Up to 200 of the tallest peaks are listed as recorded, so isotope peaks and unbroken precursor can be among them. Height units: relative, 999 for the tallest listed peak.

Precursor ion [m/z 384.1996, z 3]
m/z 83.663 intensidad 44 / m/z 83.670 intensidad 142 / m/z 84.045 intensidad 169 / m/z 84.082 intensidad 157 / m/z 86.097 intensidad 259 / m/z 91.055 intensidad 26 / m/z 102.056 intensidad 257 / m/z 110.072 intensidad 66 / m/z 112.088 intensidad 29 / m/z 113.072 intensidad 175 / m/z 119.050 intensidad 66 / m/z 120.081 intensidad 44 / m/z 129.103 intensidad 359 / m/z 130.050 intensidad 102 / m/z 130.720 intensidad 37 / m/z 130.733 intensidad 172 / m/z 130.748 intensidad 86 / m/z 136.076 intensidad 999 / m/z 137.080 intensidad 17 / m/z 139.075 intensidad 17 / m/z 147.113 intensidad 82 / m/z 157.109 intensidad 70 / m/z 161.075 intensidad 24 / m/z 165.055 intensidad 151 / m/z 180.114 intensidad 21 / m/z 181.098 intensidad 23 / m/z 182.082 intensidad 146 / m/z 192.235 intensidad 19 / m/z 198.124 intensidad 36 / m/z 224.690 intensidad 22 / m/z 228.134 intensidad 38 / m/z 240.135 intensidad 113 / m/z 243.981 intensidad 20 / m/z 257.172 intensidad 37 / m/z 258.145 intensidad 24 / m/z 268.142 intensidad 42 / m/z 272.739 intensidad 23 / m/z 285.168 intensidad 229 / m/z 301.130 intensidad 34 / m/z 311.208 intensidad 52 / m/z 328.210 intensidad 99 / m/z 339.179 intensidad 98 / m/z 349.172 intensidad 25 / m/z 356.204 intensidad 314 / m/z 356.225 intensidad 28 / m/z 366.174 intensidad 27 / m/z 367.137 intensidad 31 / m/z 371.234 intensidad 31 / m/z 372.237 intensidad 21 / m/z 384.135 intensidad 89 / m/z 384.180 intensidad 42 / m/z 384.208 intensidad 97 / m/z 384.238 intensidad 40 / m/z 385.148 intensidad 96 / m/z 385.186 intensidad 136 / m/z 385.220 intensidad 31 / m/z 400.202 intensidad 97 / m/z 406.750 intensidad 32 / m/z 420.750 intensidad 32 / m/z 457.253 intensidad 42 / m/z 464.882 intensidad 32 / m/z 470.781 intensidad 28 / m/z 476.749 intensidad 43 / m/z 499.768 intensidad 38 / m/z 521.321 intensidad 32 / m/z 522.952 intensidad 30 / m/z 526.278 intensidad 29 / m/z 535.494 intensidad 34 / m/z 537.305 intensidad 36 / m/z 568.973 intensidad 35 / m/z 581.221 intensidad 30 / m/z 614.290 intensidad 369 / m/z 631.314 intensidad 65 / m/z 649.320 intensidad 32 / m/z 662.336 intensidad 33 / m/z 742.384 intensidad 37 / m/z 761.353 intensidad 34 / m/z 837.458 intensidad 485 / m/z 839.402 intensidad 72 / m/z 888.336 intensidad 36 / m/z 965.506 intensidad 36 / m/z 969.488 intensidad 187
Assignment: RQAEEKLNY
Probability correct: 0.99
Not ruled out: -
Calculated monoisotopic mass: 1149.5778 Da; Mass error: -0.8 ppm; Intensity explained: 53%; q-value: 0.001; Source protein: Stathmin-3 (STMN3, Q9NZ72); Protein positions: 130-138; Organism: Homo sapiens; Measured neutral mass: 1149.577 Da
Peak labels: {"182.082": "y1", "537.305": "y4", "285.168": "b2", "356.204": "b3", "614.290": "b5", "742.384": "b6", "649.320": "y5-NH3", "268.142": "b2-NH3", "339.179": "b3-NH3", "837.458": "b7-H2O", "476.749": "b8-NH3²⁺", "257.172": "a2", "328.210": "a3", "228.134": "int. LN", "240.135": "int. EK-H2O", "258.145": "int. EK", "84.045": "Imm-E-H2O", "84.082": "Imm-K-NH3", "86.097": "Imm-L/I", "102.056": "Imm-E", "112.088": "Imm-R-NH3", "136.076": "Imm-Y", "137.080": "Imm-Y isotope"}

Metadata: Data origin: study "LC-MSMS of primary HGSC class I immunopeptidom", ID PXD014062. Taxon: Homo sapiens. Sample conditions: material: ovarian tumor tissue; clinical group: high-grade serous ovarian carcinoma; extract: MHC class I immunoprecipitated peptides (W6/32). A protease was not used on the sample before the peptides were measured. Spectrometer: Q Exactive HF.